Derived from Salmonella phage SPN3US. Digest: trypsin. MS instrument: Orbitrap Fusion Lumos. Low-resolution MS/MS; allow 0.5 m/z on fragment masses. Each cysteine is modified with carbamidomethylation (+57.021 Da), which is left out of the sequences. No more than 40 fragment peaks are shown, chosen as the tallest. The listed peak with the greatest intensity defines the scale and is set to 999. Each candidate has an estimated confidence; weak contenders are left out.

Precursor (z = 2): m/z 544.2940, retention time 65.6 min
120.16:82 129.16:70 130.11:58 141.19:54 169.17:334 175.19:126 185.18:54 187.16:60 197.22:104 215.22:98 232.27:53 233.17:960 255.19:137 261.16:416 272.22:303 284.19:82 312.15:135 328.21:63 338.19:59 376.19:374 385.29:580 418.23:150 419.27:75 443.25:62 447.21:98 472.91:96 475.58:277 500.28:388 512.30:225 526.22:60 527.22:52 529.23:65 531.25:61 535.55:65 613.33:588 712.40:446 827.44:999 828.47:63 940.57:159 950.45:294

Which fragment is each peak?
| m/z | ion |
|---|---|
| 175.19 | y1 +R |
| 272.22 | y2 +P |
| 385.29 | y3 +I |
| 500.28 | y4 +D |
| 613.33 | y5 +L |
| 712.40 | y6 +V |
| 827.44 | y7 +D |
| 940.57 | y8 +L |
| 261.16 | b2 +M[+15.9949]L |
| 376.19 | b3 +D |
| 255.19 | y2-NH3 |
| 120.16 | a1 |
| 233.17 | a2 |
| 447.21 | a4 |
| 535.55 | precursor-H2O^2 |
| 828.47 | y7 M+1 |

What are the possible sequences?
- M[+15.9949]LDVLDIPR, 0.99

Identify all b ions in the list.
b2 and b3.

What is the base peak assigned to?
The signal at m/z 827.44 is annotated y7: the last 7 residues (DVLDIPR), charge 1+.

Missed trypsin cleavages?
None present.

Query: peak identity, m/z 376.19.
The identity of the m/z 376.19 peak is b3: the first 3 residues (MLD), charge 1+.